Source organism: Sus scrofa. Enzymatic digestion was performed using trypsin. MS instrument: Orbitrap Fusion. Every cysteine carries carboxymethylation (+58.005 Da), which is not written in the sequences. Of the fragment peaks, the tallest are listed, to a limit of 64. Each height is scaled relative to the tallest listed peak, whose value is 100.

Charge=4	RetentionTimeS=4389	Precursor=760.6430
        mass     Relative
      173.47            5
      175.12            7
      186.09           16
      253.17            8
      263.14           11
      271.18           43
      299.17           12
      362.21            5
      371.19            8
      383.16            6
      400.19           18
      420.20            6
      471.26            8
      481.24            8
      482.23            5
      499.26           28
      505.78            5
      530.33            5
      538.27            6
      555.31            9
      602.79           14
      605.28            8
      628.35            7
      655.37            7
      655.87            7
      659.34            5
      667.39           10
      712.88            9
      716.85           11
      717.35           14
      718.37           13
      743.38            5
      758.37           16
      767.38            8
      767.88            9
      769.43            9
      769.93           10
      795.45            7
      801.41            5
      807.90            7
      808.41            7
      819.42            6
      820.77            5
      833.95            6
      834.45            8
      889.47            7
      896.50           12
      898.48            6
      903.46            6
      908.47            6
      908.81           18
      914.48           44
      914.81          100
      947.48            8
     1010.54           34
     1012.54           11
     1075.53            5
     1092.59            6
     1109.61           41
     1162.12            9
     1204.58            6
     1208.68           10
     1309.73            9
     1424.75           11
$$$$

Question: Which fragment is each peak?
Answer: 175.12 -> y1 +R; 530.33 -> y4 +EIL; 667.39 -> y5 +H; 795.45 -> y6 +Q; 896.50 -> y7 +T; 1010.54 -> y8 +N; 505.78 -> y8²⁺; 1109.61 -> y9 +V; 555.31 -> y9²⁺; 1208.68 -> y10 +V; 1309.73 -> y11 +T; 655.37 -> y11²⁺; 1424.75 -> y12 +D; 712.88 -> y12²⁺; 769.43 -> y13²⁺ +L; 833.95 -> y14²⁺ +E; 1012.54 -> y17²⁺ +TQQ; 914.48 -> y24³⁺; 186.09 -> b3 +GAG; 299.17 -> b4 +I; 718.37 -> b8; 271.18 -> y2-NH3; 1092.59 -> y9-NH3; 889.47 -> y15-NH3²⁺; 758.37 -> b9-NH3; 371.19 -> internal QEL; 420.20 -> internal PGQH; 471.26 -> internal QITQ; 499.26 -> internal QQEL; 605.28 -> internal PGQHGQ; 655.87 -> y11²⁺ isotope; 769.93 -> y13²⁺ isotope; 834.45 -> y14²⁺ isotope; 914.81 -> y24³⁺ isotope

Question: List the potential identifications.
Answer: GAGIPGQHGQITQQELDTVVNTQHEILR
Reliability: 0.99

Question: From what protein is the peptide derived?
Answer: Lectin, mannose binding 1 (LMAN1, F1SMS8), residues 382 to 409.

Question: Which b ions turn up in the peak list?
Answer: b3, b4 and b8.

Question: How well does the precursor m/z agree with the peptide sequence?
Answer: Calc. m/z 760.6456, error -3.4 ppm.

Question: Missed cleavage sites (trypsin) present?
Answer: No missed sites.